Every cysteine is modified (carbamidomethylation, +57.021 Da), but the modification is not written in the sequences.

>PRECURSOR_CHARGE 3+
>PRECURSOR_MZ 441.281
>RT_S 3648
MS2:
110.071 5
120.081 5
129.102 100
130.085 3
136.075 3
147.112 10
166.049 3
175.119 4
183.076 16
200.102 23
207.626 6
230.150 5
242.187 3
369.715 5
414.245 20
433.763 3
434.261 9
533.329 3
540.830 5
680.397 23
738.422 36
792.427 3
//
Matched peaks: y8 738.422; y4 414.245; y4++ 207.626; y8++ 369.715; y11++ 540.830; y1 175.119; y9++ 433.763; b2 242.187
Leading candidate: LKLTKPGAVPAAR [probable, 90%]
Intensity explained: 28%
Backbone bonds with an ion: 5 of 12
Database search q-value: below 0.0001
Taxon: Pseudomonas putida
Neutral mass: 1320.821 Da
Order not shown by the fragments: L1-K2, L3-T4, P6-V9, P10-A12

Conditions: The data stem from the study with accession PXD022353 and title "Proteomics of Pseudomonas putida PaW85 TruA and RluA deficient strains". The analysed material came from Pseudomonas putida KT2440. Sample details: strain: PaW85 (KT2440 isogenic); material: whole cells; genotype: rluA deletion; medium: M9 glucose + casamino acids; time: mid-log phase. Protease for the digest: trypsin. Recorded on LTQ Orbitrap XL.